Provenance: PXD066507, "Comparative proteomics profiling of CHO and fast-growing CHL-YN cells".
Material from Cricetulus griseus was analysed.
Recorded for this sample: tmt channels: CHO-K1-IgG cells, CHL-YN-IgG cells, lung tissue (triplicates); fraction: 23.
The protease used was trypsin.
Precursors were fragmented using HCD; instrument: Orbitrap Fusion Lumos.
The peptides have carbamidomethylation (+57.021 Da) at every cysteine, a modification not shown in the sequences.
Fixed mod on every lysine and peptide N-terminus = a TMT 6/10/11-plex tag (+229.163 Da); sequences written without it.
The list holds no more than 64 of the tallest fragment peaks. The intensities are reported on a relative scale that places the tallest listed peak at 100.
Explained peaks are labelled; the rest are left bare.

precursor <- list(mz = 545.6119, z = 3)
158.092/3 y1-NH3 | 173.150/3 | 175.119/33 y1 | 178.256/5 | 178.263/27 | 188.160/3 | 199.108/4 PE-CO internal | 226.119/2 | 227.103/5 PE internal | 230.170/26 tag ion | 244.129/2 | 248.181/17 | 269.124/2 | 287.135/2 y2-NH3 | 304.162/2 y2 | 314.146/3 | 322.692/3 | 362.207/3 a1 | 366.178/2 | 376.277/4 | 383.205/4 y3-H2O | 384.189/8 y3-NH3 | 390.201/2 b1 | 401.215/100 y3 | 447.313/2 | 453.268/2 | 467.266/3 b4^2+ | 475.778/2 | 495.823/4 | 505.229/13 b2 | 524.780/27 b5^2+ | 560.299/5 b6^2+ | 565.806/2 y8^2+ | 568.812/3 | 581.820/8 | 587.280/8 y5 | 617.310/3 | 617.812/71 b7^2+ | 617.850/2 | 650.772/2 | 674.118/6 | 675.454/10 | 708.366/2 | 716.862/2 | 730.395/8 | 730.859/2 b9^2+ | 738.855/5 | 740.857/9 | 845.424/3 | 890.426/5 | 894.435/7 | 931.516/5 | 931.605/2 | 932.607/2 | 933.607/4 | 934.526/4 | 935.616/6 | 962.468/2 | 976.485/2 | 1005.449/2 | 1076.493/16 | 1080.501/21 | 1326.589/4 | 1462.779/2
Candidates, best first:
* CDKADADPER (confidence 99%)
Modified residues: only the fixed ones | Error: +0.2 ppm | Intensity explained: 59% | Precursor neutral mass: 1633.814 Da